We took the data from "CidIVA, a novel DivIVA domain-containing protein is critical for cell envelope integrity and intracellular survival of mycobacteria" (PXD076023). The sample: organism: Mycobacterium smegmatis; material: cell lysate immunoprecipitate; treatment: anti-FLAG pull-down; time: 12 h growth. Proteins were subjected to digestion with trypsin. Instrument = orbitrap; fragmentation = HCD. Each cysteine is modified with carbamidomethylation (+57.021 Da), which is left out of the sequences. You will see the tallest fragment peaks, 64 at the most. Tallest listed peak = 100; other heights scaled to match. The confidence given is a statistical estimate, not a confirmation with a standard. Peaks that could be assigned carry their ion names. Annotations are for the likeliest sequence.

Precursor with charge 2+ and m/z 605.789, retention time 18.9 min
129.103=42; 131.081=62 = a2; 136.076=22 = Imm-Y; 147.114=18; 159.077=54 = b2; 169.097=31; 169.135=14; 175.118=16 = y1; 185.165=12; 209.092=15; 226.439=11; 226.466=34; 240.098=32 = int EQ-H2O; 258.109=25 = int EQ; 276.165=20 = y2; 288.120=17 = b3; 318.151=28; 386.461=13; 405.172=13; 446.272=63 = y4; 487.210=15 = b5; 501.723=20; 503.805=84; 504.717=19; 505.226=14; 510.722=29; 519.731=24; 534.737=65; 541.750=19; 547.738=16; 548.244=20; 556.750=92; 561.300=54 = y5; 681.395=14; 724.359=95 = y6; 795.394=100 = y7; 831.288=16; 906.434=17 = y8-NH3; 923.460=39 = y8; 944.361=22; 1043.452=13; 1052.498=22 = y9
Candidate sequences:
1) SAEQAYDGLTR, 99%
Formula: C50H79N15O20
Monoisotopic mass: 1209.5626 Da
Intensity explained: 48%
Bonds covered: 8 of 10